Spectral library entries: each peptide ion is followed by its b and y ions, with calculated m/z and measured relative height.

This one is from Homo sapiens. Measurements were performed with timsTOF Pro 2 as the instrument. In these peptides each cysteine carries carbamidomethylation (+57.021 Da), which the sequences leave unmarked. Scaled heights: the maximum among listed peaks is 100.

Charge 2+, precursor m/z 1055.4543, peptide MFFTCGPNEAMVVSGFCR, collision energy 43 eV
{725.340, 100} (y6)
{626.271, 94} (y5)
{335.150, 72} (y2)
{527.232, 66} (b4)
{279.116, 58} (b2)
{1026.486, 54} (y9)
{955.449, 53} (y8)
{1366.624, 51} (y12)
{1423.646, 50} (y13)
{824.408, 48} (y7)
{426.185, 45} (b3)
{1385.569, 43} (b12)
{539.240, 41} (y4)
{687.263, 33} (b5)
{1084.423, 25} (b9)
{1286.500, 25} (b11)
{482.218, 23} (y3)
{1155.529, 22} (y10)
{1484.637, 22} (b13)
{1269.571, 21} (y11)
{744.284, 20} (b6)
{1583.676, 19} (y14)
{1155.460, 9} (b10)
{1628.691, 9} (b15)

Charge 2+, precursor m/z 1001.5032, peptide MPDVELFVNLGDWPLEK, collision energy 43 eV
{672.372, 100} (y5)
{443.196, 78} (b4)
{572.238, 54} (b5)
{486.292, 51} (y4)
{844.420, 45} (y7)
{1158.586, 38} (b10)
{344.127, 37} (b3)
{685.323, 35} (b6)
{832.391, 31} (b7)
{276.155, 26} (y2)
{1045.502, 25} (b9)
{787.398, 25} (y6)
{1559.810, 23} (y13)
{1071.547, 19} (y9)
{1330.635, 18} (b12)
{1430.768, 18} (y12)
{931.459, 10} (b8)
{1170.615, 10} (y10)
{1317.684, 10} (y11)
{389.239, 9} (y3)
{1516.714, 9} (b13)

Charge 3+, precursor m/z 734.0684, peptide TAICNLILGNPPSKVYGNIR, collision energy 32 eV
{707.894, 100} (y13++)
{651.352, 65} (y12++)
{1014.557, 60} (y18++)
{565.819, 58} (y10++)
{764.436, 53} (y14++)
{673.334, 50} (b6)
{820.978, 32} (y15++)
{1033.579, 31} (y9)
{849.494, 30} (y7)
{877.999, 28} (y16++)
{446.207, 26} (b4)
{459.267, 26} (y4)
{740.403, 22} (b14++)
{560.250, 21} (b5)
{286.176, 21} (b3)
{1130.632, 21} (y10)
{1167.619, 19} (b11)
{622.331, 18} (y5)
{899.502, 18} (b8)
{517.293, 14} (y9++)
{622.841, 13} (y11++)
{1301.696, 13} (y12)
{958.015, 8} (y17++)
{786.418, 7} (b7)
{936.526, 7} (y8)
{1414.780, 7} (y13)
{721.399, 6} (y6)

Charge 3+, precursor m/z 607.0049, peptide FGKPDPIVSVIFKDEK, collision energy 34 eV
{545.272, 100} (b5)
{779.430, 99} (y6)
{391.182, 85} (y3)
{430.245, 59} (b4)
{878.498, 49} (y7)
{427.742, 48} (b8++)
{276.155, 46} (y2)
{666.346, 46} (y5)
{333.192, 45} (b3)
{1040.578, 44} (b10)
{755.409, 41} (b7)
{532.803, 39} (y9++)
{483.269, 34} (y8++)
{941.509, 34} (b9)
{743.911, 32} (y13++)
{1153.662, 28} (b11)
{519.277, 25} (y4)
{965.530, 25} (y8)
{637.871, 23} (y11++)
{642.325, 16} (b6)
{1274.735, 14} (y11)
{321.666, 13} (b6++)
{1064.599, 13} (y9)
{854.477, 11} (b8)

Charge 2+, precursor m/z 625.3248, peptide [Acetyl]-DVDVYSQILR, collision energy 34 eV
{529.346, 100} (y4)
{401.287, 79} (y3)
{1075.531, 48} (b9)
{779.441, 38} (y6)
{288.203, 36} (y2)
{962.447, 34} (b8)
{721.304, 21} (b6)
{849.362, 16} (b7)